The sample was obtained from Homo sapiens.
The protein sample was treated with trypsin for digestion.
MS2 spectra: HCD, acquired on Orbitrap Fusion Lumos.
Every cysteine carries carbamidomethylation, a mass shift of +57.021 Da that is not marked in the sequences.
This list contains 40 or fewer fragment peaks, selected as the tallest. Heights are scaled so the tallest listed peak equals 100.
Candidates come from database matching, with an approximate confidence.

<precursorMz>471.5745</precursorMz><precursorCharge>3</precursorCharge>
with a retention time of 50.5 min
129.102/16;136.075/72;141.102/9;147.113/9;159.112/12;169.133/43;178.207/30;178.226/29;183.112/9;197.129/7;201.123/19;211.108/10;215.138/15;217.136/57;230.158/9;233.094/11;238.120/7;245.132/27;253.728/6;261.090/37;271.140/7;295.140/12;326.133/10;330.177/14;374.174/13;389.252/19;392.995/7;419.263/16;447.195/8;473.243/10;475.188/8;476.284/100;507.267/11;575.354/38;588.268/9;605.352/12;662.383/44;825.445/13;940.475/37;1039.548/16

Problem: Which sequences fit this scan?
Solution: IMEVDYSVSK[GG]K (prob. 99%)

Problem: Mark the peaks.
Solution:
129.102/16 y1-H2O;136.075/72 Imm-Y;141.102/9 unknown;147.113/9 y1;159.112/12 unknown;169.133/43 unknown;178.207/30 unknown;178.226/29 unknown;183.112/9 unknown;197.129/7 unknown;201.123/19 unknown;211.108/10 unknown;215.138/15 unknown;217.136/57 a2;230.158/9 unknown;233.094/11 int. ME-CO;238.120/7 unknown;245.132/27 b2;253.728/6 unknown;261.090/37 int. ME;271.140/7 unknown;295.140/12 unknown;326.133/10 unknown;330.177/14 int. SK[GG];374.174/13 b3;389.252/19 y2;392.995/7 unknown;419.263/16 unknown;447.195/8 unknown;473.243/10 b4;475.188/8 int. MEVD;476.284/100 y3;507.267/11 unknown;575.354/38 y4;588.268/9 b5;605.352/12 unknown;662.383/44 y5;825.445/13 y6;940.475/37 y7;1039.548/16 y8

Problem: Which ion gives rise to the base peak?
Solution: The ion observed at m/z 476.284 is y3. It represents the last 3 residues (SKK), charge 1+.

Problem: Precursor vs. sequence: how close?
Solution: The theoretical value, m/z 471.5745, yields a relative error of 0.0 ppm.